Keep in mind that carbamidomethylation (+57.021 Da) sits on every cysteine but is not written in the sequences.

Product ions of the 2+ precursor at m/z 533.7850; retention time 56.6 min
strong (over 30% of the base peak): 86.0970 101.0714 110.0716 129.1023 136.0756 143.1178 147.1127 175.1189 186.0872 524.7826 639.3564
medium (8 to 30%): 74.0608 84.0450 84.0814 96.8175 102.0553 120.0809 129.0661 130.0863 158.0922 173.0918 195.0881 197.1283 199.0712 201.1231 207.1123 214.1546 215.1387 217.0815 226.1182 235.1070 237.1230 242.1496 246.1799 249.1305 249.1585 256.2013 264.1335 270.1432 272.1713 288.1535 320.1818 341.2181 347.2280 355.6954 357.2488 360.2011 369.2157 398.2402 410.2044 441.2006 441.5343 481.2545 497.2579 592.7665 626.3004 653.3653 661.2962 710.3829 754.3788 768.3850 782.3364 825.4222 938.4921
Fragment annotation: y1 +R (175.1189); y2 +P (272.1713); y6 (639.3564); y6++ (320.1818); y7 +D (754.3788); y8 +A (825.4222); b2 +QL (242.1496); y1-NH3 (158.0922); b4-H2O (410.2044); a1 (101.0714); a2 (214.1546); precursor-H2O++ (524.7826); Imm-Q-NH3 (84.0450); Imm-L/I (86.0970)
Call: QLADPQAAPR
ID confidence: very high, 99%
Could also be: -
PTMs: none
Formula: C45H75N15O15
Theoretical neutral mass: 1065.5567 Da
Neutral mass: 1065.555 Da
Order taken from the database: Q1-L2, P5-A8

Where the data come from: Sample details: organism: Synechococcus; treatment: cyanophage infection. Enzyme: trypsin. The peptide ions were fragmented by HCD; the mass spectrometer was Q Exactive.